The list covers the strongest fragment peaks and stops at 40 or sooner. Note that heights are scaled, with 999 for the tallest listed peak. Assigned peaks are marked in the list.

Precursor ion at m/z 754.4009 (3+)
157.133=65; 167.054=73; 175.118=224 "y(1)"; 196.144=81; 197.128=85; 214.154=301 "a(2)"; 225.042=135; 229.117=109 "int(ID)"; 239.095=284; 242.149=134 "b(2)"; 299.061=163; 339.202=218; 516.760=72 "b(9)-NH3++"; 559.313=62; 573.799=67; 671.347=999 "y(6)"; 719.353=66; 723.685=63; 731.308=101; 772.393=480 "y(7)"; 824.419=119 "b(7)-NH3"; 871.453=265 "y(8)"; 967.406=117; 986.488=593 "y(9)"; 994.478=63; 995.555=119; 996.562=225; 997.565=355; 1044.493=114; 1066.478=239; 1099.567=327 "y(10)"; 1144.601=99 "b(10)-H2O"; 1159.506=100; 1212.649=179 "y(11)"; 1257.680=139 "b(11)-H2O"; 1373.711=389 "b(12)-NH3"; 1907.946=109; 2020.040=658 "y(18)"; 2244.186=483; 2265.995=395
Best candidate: QIIDQDKHALLDVTPNAVDR (prob. 0.90)
Modified residues: none
Chemical formula: C97H161N29O33
Calculated monoisotopic mass: 2260.1812 Da
Share of listed intensity explained: 57%
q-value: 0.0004
Protein: Tight junction protein 1 (TJP1, Q07157)
Species: Homo sapiens
Neutral mass: 2260.181 Da

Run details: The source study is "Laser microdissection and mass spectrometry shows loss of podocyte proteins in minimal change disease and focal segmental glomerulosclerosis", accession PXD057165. The specimen is from Homo sapiens. Recorded for this sample: material: kidney glomeruli (laser-microdissected, FFPE biopsy); clinical group: control (time zero kidney transplant). Enzymatic digestion was performed using trypsin. The peptides were measured on Q Exactive.